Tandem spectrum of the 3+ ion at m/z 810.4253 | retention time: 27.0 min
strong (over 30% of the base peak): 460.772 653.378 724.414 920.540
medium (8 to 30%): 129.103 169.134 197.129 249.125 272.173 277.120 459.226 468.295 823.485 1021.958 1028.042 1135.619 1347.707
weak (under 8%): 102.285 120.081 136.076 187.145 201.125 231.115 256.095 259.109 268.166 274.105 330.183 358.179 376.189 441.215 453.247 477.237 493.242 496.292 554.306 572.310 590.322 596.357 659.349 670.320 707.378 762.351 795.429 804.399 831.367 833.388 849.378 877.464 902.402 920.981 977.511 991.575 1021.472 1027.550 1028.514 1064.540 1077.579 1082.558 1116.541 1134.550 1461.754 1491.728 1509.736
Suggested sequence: EFVTLSYKNPDGSAPVAGQPVPR (99%)
Chemical formula: C109H169N29O34; Bonds covered: 16 of 22; Residues whose order the peaks leave open: E1-F2, S6-Y7, P10-D11, G12-S13, P20-V21, P22-R23
Fragment assignments: 120.08 Imm-F | 136.08 Imm-Y | 169.13 internal PV-CO | 197.13 internal PV | 201.13 internal VT | 249.13 a2 | 259.11 b2-H2O | 268.17 internal APV | 272.17 y2 | 277.12 b2 | 358.18 b3-H2O | 376.19 b3 | 453.25 internal PVAGQ | 459.23 b4-H2O | 460.77 y9 2+ | 468.30 y4 | 477.24 b4 | 493.24 internal SYKN | 496.29 y10 2+ | 572.31 b5-H2O | 590.32 b5 | 596.36 y5 | 653.38 y6 | 659.35 b6-H2O | 724.41 y7 | 795.43 y16 2+ | 823.49 y8 | 920.54 y9 | 991.58 y10 | 1027.55 y20 2+ | 1064.54 b9-H2O | 1082.56 b9 | 1135.62 y12 | 1347.71 y14 | 1461.75 y15 | 1491.73 b14-H2O | 1509.74 b14

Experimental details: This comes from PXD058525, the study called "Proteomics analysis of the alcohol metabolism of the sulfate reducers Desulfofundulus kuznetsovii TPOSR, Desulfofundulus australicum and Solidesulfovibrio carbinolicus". Conditions of this sample: material: cells; genotype: wild type; treatment: electron donor: methanol; dose: 20 mM; medium: sulfate basal medium with cobalt and vitamin B12; time: mid-exponential phase. Peptides were produced with trypsin as the protease. Data were collected with HCD fragmentation on Orbitrap Exploris 480.